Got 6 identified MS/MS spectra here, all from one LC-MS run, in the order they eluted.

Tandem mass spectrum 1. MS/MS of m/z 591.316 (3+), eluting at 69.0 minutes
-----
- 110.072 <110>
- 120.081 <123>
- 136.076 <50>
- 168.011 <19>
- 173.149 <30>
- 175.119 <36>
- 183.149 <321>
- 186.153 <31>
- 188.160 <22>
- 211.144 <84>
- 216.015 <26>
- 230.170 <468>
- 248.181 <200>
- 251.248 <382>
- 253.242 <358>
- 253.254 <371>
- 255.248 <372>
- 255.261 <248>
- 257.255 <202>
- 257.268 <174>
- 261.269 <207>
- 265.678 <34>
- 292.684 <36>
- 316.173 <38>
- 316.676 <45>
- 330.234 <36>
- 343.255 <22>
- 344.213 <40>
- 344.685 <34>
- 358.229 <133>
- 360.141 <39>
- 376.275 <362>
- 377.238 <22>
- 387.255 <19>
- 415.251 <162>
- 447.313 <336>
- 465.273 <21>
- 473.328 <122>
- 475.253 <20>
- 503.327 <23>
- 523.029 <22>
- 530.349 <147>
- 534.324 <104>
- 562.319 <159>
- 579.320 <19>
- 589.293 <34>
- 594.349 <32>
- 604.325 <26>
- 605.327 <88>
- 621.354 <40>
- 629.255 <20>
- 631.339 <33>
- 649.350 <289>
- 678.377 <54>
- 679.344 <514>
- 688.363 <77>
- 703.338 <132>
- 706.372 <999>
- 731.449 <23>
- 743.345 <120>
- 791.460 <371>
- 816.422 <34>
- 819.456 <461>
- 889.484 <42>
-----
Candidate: [+229.1629]-QGFSGLPIC[+45.9877]M[+15.9949]AK[+229.1629] (strong, 90%)
From protein: formate--tetrahydrofolate ligase (KIW84_066450, A0A9D4WI23)
Peak annotations:
mz,ion
120.081,immonium F
183.149,internal-LP-CO
211.144,internal-LP
230.170,tag ion
330.234,a(1)
358.229,b(1)
360.141,internal-PIC[+45.9877]
376.275,y(1)
387.255,a(2)
415.251,b(2)
447.313,y(2)
530.349,y(3)-CH4SO
534.324,a(3)
562.319,b(3)
594.349,y(3)
621.354,a(4)
631.339,b(4)-H2O
649.350,b(4)
678.377,a(5)
679.344,y(10)++
688.363,b(5)-H2O
706.372,b(5)
743.345,y(4)
791.460,a(6)
819.456,b(6)
889.484,y(6)-CH4SO

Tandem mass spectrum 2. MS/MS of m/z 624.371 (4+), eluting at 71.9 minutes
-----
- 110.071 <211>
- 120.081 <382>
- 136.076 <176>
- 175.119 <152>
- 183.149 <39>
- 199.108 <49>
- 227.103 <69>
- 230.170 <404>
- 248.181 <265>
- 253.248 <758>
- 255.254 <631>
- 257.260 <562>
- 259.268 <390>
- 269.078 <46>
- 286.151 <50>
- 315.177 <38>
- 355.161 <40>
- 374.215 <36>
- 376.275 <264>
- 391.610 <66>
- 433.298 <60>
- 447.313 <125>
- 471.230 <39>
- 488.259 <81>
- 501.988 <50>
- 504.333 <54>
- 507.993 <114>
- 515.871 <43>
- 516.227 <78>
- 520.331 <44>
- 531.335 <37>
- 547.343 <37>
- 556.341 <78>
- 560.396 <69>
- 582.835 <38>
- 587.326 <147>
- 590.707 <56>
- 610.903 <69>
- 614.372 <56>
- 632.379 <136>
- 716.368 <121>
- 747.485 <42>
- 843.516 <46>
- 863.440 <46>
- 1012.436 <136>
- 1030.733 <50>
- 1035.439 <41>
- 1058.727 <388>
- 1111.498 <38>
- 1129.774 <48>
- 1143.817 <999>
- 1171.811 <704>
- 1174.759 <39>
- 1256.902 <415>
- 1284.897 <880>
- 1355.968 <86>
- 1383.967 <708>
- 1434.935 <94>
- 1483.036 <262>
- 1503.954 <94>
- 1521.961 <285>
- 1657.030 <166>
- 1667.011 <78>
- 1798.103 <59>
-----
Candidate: [+229.1629]-K[+229.1629]K[+229.1629]NLIVVC[+45.9877]FEVNAQR (strong, 90%)
From protein: p54 protein (p54, O49927)
Peak annotations:
mz,ion
120.081,immonium F
175.119,y(1)
230.170,tag ion
286.151,y(2)-NH3
374.215,y(3)
471.230,y(4)-NH3
488.259,y(4)
587.326,y(5)
716.368,y(6)
863.440,y(7)
1012.436,y(8)
1030.733,a(3)
1058.727,b(3)
1111.498,y(9)
1143.817,a(4)
1171.811,b(4)
1256.902,a(5)
1284.897,b(5)
1355.968,a(6)
1383.967,b(6)
1483.036,b(7)

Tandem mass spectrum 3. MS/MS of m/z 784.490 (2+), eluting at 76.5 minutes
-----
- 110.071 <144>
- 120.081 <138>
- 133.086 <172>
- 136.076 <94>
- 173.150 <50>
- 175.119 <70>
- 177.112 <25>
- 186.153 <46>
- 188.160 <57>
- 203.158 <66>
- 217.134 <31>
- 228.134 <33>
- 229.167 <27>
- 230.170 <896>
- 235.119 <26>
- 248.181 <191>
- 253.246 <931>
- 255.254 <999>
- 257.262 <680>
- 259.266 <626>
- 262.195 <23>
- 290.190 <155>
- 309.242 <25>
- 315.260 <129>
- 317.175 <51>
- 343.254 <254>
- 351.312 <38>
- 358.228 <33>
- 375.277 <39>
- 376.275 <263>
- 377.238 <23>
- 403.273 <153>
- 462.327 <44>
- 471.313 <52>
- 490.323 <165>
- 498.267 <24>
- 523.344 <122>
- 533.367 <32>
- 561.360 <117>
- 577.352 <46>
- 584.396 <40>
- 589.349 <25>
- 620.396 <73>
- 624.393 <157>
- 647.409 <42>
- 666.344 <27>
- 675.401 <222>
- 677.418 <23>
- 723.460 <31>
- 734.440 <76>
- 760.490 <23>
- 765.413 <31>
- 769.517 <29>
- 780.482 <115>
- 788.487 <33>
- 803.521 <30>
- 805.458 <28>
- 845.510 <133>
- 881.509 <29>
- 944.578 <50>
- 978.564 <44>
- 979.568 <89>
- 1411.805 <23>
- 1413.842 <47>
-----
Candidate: [TMT6plex]-LFANLGVTFK[TMT6plex] (very strong, 99%)
Matched intensity: 35% | Bond coverage: 9 of 9 | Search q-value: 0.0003 | From protein: Glutaredoxin (KIW84_035075, A0A9D4Y0H7) | Residues whose order the peaks leave open: none
Peak annotations:
mz,ion
120.081,immonium F
230.170,tag ion
315.260,a(1)
343.254,b(1)
376.275,y(1)
462.327,a(2)
490.323,b(2)
523.344,y(2)
533.367,a(3)
561.360,b(3)
624.393,y(3)
647.409,a(4)
675.401,b(4)
723.460,y(4)
760.490,a(5)
780.482,y(5)
788.487,b(5)
845.510,b(6)
944.578,b(7)

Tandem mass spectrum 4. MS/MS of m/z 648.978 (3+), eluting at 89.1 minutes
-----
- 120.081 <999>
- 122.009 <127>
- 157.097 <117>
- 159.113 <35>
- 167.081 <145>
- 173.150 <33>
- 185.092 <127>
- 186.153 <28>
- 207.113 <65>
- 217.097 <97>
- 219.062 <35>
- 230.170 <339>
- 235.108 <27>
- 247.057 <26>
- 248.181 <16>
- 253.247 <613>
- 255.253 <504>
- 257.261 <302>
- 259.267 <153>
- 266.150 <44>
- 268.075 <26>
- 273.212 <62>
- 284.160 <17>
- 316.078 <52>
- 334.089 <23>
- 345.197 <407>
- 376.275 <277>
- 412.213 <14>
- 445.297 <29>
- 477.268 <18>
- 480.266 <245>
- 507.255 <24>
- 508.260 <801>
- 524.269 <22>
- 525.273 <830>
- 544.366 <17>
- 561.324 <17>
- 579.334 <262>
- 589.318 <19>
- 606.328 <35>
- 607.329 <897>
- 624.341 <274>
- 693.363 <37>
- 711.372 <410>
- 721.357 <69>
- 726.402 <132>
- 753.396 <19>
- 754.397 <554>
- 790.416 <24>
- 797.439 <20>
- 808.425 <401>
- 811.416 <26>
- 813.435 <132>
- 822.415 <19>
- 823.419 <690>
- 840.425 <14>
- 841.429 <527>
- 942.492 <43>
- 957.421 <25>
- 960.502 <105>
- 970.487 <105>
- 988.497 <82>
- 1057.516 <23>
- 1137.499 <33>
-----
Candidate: [+229.1629]-DYVFSFC[+45.9877]PSVC[+45.9877]K[+229.1629] (strong, 90%)
From protein: Uncharacterized protein (KIW84_013360, A0A9D5BK51)
Peak annotations:
mz,ion
120.081,immonium F
157.097,internal-PS-CO
167.081,internal-PS-H2O
185.092,internal-PS
207.113,internal-FS-CO
217.097,internal-FS-H2O
219.062,internal-C[+45.9877]P-CO
230.170,tag ion
235.108,internal-FS
247.057,internal-C[+45.9877]P
266.150,internal-PSV-H2O
284.160,internal-PSV
316.078,internal-C[+45.9877]PS-H2O
334.089,internal-C[+45.9877]PS
345.197,b(1)
376.275,y(1)
480.266,a(2)
508.260,b(2)
525.273,y(2)
579.334,a(3)
589.318,b(3)-H2O
606.328,y(3)-H2O
607.329,b(3)
624.341,y(3)
693.363,y(4)-H2O
711.372,y(4)
726.402,a(4)
754.397,b(4)
790.416,y(5)-H2O
808.425,y(5)
813.435,a(5)
823.419,b(5)-H2O
841.429,b(5)
957.421,y(6)
960.502,a(6)
970.487,b(6)-H2O
988.497,b(6)
1137.499,b(7)

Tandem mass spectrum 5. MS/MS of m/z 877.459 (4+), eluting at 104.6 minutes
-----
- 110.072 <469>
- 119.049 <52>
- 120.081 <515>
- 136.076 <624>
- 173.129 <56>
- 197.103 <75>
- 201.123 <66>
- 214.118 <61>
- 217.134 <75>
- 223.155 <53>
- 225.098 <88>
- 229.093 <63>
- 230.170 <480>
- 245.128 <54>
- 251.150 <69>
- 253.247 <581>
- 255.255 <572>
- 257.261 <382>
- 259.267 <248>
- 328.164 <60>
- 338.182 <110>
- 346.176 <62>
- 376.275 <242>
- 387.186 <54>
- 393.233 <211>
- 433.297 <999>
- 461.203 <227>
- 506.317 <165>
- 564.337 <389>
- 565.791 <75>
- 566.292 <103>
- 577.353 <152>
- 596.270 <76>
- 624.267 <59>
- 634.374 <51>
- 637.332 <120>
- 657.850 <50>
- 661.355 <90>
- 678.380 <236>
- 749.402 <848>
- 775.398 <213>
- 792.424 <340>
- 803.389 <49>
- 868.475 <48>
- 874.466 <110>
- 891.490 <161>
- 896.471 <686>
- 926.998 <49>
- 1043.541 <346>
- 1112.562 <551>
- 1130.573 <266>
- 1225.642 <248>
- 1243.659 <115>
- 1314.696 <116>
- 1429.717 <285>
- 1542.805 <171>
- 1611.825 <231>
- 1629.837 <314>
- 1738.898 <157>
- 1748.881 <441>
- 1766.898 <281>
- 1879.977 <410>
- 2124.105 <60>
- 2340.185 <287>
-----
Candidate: [TMT6plex]-YLAGDFFSLADLSHLPFTDYIVNNMGK[TMT6plex] (very strong, 99%)
Matched intensity: 84% | Bond coverage: 23 of 26 | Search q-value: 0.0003 | From protein: glutathione transferase (KIW84_020470, A0A9D4Y5S3) | Residues whose order the peaks leave open: P16-F17, T18-D19, Y20-I21
Peak annotations:
mz,ion
110.072,immonium H
120.081,immonium F
136.076,immonium Y
173.129,internal-SL-CO
197.103,internal-SH-CO
201.123,internal-SL
214.118,internal-VN
217.134,internal-PF-CO
223.155,internal-HL-CO
225.098,internal-SH
229.093,internal-NN
230.170,tag ion
245.128,internal-PF
251.150,internal-HL
328.164,internal-VNN
338.182,internal-LSH
346.176,internal-PFT
376.275,y(1)
387.186,internal-SLAD
393.233,b(1)
433.297,y(2)
461.203,internal-PFTD
506.317,b(2)
564.337,y(3)
577.353,b(3)
624.267,internal-PFTDY
634.374,b(4)
661.355,y(4)-NH3
678.380,y(4)
749.402,b(5)
775.398,y(5)-NH3
792.424,y(5)
868.475,a(6)
874.466,y(6)-NH3
891.490,y(6)
896.471,b(6)
1043.541,b(7)
1112.562,b(8)-H2O
1130.573,b(8)
1225.642,b(9)-H2O
1243.659,b(9)
1314.696,b(10)
1429.717,b(11)
1542.805,b(12)
1611.825,b(13)-H2O
1629.837,b(13)
1738.898,a(14)
1748.881,b(14)-H2O
1766.898,b(14)
1879.977,b(15)
2124.105,b(17)
2340.185,b(19)

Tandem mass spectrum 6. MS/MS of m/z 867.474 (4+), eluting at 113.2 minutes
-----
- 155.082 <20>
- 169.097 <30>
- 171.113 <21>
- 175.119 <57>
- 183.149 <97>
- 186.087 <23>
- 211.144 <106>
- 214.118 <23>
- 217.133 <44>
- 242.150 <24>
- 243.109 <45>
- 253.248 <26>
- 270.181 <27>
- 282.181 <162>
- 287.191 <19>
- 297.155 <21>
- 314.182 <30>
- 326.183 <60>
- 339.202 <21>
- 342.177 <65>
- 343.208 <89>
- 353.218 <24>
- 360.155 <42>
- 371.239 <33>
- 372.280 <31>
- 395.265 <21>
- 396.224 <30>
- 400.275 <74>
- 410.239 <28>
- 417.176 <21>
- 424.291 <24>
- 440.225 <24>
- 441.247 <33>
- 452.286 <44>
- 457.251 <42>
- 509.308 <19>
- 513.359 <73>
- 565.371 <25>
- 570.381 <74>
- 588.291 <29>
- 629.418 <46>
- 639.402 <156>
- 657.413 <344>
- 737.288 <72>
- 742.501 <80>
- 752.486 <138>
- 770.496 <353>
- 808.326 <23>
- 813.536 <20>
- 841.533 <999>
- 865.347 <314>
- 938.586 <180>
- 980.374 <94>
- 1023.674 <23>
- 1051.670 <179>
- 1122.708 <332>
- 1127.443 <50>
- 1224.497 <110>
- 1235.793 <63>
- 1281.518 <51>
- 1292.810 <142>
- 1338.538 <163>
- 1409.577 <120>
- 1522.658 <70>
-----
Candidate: [+229.1629]-GIIGSIAPLAIGLVVGANVLAGGPFDGAC[+45.9877]MNPAR (strong, 90%)
From protein: Probable aquaporin TIP-type (KIW84_061473, A0A9D4W353)
Peak annotations:
mz,ion
155.082,internal-GP
169.097,internal-AP
171.113,internal-IG
175.119,y(1)
183.149,internal-PL-CO
186.087,internal-AN
211.144,internal-PL
214.118,internal-NV
242.150,internal-AIG
243.109,internal-GAN
270.181,internal-GLV
282.181,internal-IAP
287.191,b(1)
326.183,y(3)-NH3
342.177,internal-VGAN
343.208,y(3)
353.218,internal-APLA
360.155,internal-PFD
372.280,a(2)
395.265,internal-IAPL
400.275,b(2)
417.176,internal-GPFD
440.225,y(4)-NH3
452.286,internal-PLAIG
457.251,y(4)
513.359,b(3)
565.371,internal-PLAIGL
570.381,b(4)
588.291,y(5)
629.418,a(5)
639.402,b(5)-H2O
657.413,b(5)
737.288,y(6)
742.501,a(6)
752.486,b(6)-H2O
770.496,b(6)
808.326,y(7)
813.536,a(7)
841.533,b(7)
865.347,y(8)
938.586,b(8)
980.374,y(9)
1023.674,a(9)
1051.670,b(9)
1122.708,b(10)
1127.443,y(10)
1224.497,y(11)
1235.793,b(11)
1281.518,y(12)
1292.810,b(12)
1338.538,y(13)
1409.577,y(14)
1522.658,y(15)

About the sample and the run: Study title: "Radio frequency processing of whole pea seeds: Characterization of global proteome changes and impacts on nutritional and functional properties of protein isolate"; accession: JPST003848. The sample was obtained from Lathyrus oleraceus subsp. oleraceus. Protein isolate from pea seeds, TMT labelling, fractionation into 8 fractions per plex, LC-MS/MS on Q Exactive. Sample conditions: material: seed protein isolate. Protein digestion was performed with trypsin. Instrument | Q Exactive.